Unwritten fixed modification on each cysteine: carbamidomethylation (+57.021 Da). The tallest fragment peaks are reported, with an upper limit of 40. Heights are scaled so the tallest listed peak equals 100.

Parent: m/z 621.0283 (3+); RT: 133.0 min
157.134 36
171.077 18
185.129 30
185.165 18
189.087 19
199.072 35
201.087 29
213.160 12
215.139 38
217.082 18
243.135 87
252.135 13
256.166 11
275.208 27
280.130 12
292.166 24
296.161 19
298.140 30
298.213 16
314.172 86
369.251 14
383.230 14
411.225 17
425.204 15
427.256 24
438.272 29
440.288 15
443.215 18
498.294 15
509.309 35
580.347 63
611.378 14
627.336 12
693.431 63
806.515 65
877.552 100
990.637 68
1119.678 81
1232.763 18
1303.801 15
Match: ESVLEAIELALLAAYKK [99%]
Chemical formula: C86H145N19O26 | Monoisotopic mass: 1860.0608 Da | Precursor mass error: +1.2 ppm | Intensity explained: 90% | Source protein: Transcription termination/antitermination protein NusA (nusA, D5RDJ3) | Species: Fusobacterium nucleatum | Precursor neutral mass: 1860.063 Da | Residues the ladder does not order: E1-S2, V3-E5
Assignments: 275.208: y2 | 438.272: y3 | 509.309: y4 | 580.347: y5 | 693.431: y6 | 806.515: y7 | 877.552: y8 | 990.637: y9 | 1119.678: y10 | 1232.763: y11 | 1303.801: y12 | 217.082: b2 | 199.072: b2-H2O | 298.140: b3-H2O | 411.225: b4-H2O | 189.087: a2 | 157.134: internal AI-CO | 185.129: internal AI | 185.165: internal VL-CO | 201.087: internal EA | 213.160: internal VL | 215.139: internal LE-CO | 243.135: internal LE | 256.166: internal LAA | 292.166: internal YK | 296.161: internal LEA-H2O | 298.213: internal LAL | 314.172: internal LEA | 369.251: internal ALLA | 427.256: internal LEAI | 443.215: internal EAIE

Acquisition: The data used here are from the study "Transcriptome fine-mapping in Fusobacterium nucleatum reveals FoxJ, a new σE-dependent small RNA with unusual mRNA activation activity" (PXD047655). The sample is from Fusobacterium nucleatum subsp. nucleatum ATCC 23726. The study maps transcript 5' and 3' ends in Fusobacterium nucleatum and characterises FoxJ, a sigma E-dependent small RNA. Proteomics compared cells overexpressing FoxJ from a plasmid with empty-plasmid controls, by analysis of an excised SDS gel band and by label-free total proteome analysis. Experimental condition: strain: ATCC 23726; material: cells; genome: NZ_CP028109.1. The digesting enzyme was trypsin. Fragment spectra were generated by HCD and measured on Orbitrap Fusion.